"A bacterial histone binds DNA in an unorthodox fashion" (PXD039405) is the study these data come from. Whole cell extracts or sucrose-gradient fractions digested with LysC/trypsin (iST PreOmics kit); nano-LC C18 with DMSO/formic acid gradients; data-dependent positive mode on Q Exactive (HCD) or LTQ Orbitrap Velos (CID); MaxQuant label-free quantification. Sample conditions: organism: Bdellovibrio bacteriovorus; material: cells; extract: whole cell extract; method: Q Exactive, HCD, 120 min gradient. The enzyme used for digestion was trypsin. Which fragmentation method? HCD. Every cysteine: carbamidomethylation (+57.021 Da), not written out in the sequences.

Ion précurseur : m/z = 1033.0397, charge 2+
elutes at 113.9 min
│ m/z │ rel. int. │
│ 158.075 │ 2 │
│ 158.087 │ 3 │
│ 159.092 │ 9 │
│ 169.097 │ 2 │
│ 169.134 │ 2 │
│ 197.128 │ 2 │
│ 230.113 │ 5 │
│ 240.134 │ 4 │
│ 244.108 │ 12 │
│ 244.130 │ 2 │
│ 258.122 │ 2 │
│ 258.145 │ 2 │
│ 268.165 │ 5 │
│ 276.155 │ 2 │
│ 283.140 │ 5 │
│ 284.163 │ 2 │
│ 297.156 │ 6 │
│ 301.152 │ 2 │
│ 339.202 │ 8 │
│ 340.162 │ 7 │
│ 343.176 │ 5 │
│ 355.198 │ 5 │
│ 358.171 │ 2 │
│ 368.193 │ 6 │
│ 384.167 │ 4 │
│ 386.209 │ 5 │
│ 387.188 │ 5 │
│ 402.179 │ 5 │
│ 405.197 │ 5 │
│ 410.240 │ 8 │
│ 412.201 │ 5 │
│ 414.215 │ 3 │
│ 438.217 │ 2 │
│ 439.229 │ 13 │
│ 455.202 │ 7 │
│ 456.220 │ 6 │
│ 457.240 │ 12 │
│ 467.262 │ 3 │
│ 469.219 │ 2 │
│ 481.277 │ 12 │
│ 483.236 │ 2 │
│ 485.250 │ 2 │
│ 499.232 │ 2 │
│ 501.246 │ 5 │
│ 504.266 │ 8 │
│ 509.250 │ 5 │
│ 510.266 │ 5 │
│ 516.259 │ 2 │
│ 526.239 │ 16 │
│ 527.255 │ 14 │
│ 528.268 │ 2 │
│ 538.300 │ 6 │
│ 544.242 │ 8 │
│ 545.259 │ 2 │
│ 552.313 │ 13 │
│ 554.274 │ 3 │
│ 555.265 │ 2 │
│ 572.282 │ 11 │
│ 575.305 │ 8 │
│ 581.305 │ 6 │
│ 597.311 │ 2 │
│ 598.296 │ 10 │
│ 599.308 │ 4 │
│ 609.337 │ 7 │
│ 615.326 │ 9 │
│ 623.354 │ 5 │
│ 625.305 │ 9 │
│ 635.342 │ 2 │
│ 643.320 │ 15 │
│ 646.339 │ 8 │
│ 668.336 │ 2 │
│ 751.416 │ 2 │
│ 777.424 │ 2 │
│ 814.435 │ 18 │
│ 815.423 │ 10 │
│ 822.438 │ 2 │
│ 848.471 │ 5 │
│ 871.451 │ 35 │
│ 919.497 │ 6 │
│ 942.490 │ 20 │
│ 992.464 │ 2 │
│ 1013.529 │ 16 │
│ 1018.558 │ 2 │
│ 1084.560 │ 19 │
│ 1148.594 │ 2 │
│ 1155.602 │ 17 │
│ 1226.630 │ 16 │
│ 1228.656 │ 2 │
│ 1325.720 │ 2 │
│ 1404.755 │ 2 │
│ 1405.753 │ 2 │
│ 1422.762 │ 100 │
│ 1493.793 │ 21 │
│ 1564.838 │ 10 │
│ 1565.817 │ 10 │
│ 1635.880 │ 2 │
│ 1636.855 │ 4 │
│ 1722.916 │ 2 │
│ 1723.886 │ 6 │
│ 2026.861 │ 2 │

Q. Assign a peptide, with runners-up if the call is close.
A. WGVSAAAPVAAAAAGPAAAVEEK (high)

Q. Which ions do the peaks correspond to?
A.
276.155 y2+ +EK
405.197 y3+ +E
504.266 y4+ +V
575.305 y5+ +A
646.339 y6+ +A
814.435 y8+ +PA
871.451 y9+ +G
942.490 y10+ +A
1013.529 y11+ +A
1084.560 y12+ +A
1155.602 y13+ +A
1226.630 y14+ +A
1325.720 y15+ +V
1422.762 y16+ +P
1493.793 y17+ +A
1564.838 y18+ +A
1635.880 y19+ +A
1722.916 y20+ +S
244.108 b2+ +WG
343.176 b3+ +V
501.246 b5+ +SA
572.282 b6+ +A
643.320 b7+ +A
258.145 y2-H2O+
387.188 y3-H2O+
1404.755 y16-H2O+
412.201 b4-H2O+
483.236 b5-H2O+
554.274 b6-H2O+
625.305 b7-H2O+
615.326 a7+
169.097 int(AP)
169.134 int(PV-CO)
197.128 int(PV)
230.113 int(SAA)
240.134 int(AAP)
244.130 int(GVS)
268.165 int(APV)
297.156 int(AAGP)
301.152 int(SAAA)
339.202 int(AAPV)
410.240 int(PVAAA)
481.277 int(PVAAAA)
159.092 Imm-W
1405.753 y16-H2O+ isotope

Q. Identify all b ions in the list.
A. b2, b3, b5, b6 and b7.

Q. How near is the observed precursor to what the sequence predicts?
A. The m/z should be 1033.0393 in theory, so the error is +0.4 ppm.

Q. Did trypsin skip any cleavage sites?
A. No, none.